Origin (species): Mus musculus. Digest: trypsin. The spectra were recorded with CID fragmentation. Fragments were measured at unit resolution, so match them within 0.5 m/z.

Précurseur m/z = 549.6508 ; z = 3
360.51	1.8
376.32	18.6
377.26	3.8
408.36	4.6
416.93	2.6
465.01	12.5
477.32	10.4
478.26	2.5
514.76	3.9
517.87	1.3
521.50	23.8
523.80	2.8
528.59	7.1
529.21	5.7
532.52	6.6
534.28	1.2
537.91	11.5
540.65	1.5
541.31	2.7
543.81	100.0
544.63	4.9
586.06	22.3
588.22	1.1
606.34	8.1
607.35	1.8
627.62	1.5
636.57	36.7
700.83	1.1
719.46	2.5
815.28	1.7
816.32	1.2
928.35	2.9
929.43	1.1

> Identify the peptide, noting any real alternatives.
- (tmt)-EDNQVLLETK(tmt) (prob. 0.99)

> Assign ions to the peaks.
| m/z | ion |
|---|---|
| 543.81 | p-H2O+++ |
| 636.57 | b9++ |
| 521.50 | b7++ or y7-H2O++ |
| 586.06 | b8++ |
| 376.32 | y1 |
| 465.01 | b6++ |
| 477.32 | y2 |
| 606.34 | y3 |
| 377.26 | y1 iso1 |
| 928.35 | b6 |
| 416.93 | y5++ |
| 719.46 | y4 |
| 478.26 | y2 iso1 |
| 607.35 | y3 iso1 |
| 929.43 | b6 iso1 |

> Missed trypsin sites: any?
No, none.